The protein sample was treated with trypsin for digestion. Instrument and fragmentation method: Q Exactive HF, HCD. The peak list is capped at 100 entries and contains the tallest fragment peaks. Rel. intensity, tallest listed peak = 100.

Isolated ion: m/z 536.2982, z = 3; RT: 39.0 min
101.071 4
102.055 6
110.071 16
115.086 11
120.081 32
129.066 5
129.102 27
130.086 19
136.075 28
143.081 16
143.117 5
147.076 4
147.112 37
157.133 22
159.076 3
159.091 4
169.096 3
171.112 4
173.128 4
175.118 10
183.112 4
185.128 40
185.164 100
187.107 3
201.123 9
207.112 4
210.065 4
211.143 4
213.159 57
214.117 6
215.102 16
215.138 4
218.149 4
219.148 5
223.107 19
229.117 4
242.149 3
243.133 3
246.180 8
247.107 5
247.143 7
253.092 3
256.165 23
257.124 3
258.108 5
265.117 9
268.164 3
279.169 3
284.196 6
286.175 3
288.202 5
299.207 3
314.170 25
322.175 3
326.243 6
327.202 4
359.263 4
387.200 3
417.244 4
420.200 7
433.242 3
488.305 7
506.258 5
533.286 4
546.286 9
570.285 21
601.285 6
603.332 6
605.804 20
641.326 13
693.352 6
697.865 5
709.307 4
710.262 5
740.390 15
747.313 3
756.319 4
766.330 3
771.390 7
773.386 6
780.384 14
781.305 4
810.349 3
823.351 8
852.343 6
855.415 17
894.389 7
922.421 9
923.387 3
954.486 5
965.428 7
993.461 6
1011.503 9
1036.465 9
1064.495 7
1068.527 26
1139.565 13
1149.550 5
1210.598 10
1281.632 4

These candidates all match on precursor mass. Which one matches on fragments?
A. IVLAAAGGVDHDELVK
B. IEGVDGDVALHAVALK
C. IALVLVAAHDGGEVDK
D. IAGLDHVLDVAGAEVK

Answer: A
Match counts for b and y ions: 20 for A, 2 for B, 4 for C and 4 for D.

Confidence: 0.99
Annotation: 185.164 a2, 213.159 b2, 185.128 internal LA, 147.112 y1, 129.102 y1-H2O, 1068.527 y10, 256.165 internal LAA, 157.133 internal LA-CO, 570.285 y11++, 605.804 y12++, 130.086 y1-NH3, 855.415 y7, 143.081 internal AA, 215.102 internal VD, 110.071 immonium H, 740.390 y6, 1139.565 y11, 641.326 y13++, 115.086 internal AA-CO, 1210.598 y12, 1011.503 y9, 246.180 y2, 488.305 y4, 603.332 y5, 102.055 immonium E, 284.196 internal VLA, 214.117 internal AAA, 326.243 b3, 697.865 y14++, 506.258 y9++, 954.486 y8, 129.066 internal AG, 215.138 internal EL-CO, 101.071 internal AG-CO, 359.263 y3, 327.202 internal LAAA, 1281.632 y13, 187.107 internal VD-CO, 253.092 internal DH, 257.124 internal AAGG, 243.133 internal EL